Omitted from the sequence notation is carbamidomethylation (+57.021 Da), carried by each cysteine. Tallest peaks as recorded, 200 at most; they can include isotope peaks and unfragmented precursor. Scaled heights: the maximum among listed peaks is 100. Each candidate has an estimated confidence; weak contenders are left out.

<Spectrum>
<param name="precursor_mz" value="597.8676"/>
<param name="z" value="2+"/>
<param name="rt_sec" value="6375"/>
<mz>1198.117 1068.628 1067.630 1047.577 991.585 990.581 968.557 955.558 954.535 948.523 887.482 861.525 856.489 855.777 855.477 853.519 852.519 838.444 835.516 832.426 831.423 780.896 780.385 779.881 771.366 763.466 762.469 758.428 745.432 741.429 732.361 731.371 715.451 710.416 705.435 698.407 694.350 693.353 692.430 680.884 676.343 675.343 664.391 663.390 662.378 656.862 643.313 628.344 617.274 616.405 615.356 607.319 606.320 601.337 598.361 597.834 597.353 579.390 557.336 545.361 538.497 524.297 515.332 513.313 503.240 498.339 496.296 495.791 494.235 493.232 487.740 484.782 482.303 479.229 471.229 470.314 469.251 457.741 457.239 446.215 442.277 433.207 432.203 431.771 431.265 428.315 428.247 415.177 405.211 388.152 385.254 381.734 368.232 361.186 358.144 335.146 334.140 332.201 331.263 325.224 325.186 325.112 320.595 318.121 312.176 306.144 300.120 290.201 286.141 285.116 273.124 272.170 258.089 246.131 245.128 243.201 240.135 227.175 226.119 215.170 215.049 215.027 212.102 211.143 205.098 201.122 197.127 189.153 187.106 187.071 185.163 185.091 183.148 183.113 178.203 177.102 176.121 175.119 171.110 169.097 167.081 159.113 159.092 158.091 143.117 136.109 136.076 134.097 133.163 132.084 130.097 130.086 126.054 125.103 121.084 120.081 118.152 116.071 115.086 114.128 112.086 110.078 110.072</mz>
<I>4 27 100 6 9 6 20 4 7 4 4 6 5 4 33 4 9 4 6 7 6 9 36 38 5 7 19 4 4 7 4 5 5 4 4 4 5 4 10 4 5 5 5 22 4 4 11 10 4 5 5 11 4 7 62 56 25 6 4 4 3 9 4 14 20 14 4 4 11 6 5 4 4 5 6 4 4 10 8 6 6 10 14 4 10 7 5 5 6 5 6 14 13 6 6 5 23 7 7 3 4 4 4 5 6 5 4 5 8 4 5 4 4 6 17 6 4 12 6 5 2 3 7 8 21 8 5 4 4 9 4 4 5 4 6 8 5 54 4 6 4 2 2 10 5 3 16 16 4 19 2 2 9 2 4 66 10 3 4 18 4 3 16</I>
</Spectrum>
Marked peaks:
| m/z | ion |
|---|---|
| 175.119 | y_1 +R |
| 385.254 | y_3 +PI |
| 498.339 | y_4 +L |
| 758.428 | y_6 +ME |
| 855.477 | y_7 +P |
| 428.247 | y_7++ |
| 968.557 | y_8 +L |
| 484.782 | y_8++ |
| 1067.630 | y_9 +V |
| 227.175 | b_2 +(+28.03)-VV |
| 158.091 | y_1-NH3 |
| 368.232 | y_3-NH3 |
| 838.444 | y_7-NH3 |
| 358.144 | internal PME |
| 471.229 | internal LPME |
| 112.086 | imm R-NH3 |
| 176.121 | y_1 M+1 |
| 1068.628 | y_9 M+1 |
Top candidate: (+28.03)-VVLPMELPIR, 0.90
Bonds covered: 7 of 9; Precursor neutral mass: 1193.721 Da; Residues the ladder does not order: M5-E6, P8-I9

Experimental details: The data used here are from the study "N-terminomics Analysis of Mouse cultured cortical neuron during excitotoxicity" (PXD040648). The sample originates from Mus musculus. RIPA lysates, acetone precipitation, reduction/alkylation, light/heavy formaldehyde dimethylation, 1:1 mixing, trypsin digestion, polyglycerol-aldehyde negative selection of N-terminal peptides (TAILS), SDB-RPS desalting, fractionation, LC-MS/MS on LTQ-Orbitrap. The sample: strain: C57BL/6; material: primary cortical neurons (embryonic, 7 days in vitro); medium: neurobasal medium with B27; extract: N-terminal peptide enrichment (TAILS); fraction: fraction 2. Digestion was done with trypsin. The peptide ions were fragmented by HCD; the mass spectrometer was LTQ Orbitrap.